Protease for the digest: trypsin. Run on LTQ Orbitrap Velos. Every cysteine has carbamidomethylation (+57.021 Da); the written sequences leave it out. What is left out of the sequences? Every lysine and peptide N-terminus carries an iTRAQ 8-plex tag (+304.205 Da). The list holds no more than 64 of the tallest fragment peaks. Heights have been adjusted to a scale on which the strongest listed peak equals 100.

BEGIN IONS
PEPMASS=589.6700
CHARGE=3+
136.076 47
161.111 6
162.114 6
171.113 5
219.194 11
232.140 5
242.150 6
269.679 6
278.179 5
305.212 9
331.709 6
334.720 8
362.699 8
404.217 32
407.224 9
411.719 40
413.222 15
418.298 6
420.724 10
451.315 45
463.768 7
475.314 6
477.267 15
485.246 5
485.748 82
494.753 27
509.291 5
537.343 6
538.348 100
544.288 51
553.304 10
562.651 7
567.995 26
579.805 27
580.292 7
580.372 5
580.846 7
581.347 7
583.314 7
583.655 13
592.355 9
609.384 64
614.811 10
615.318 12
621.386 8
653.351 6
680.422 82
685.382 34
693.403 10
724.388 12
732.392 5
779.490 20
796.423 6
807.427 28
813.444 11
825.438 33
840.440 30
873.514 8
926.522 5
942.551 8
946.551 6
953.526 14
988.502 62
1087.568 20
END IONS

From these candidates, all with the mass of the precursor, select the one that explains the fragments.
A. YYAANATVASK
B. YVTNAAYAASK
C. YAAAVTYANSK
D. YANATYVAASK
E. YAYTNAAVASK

It's D: YANATYVAASK.

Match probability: 99%
Peak labels: 538.348 is y(2), 680.422 is y(4), 609.384 is y(3), 988.502 is b(6), 136.076 is immonium Y, 451.315 is y(1), 825.438 is b(5), 807.427 is b(5)-H2O, 779.490 is y(5), 1087.568 is b(7), 724.388 is b(4), 592.355 is y(3)-NH3, 305.212 is whole tag, 942.551 is y(6), 269.679 is y(2)^2+, 331.709 is y(4)-H2O^2+, 242.150 is internal-VAA, 653.351 is b(3), 171.113 is internal-VA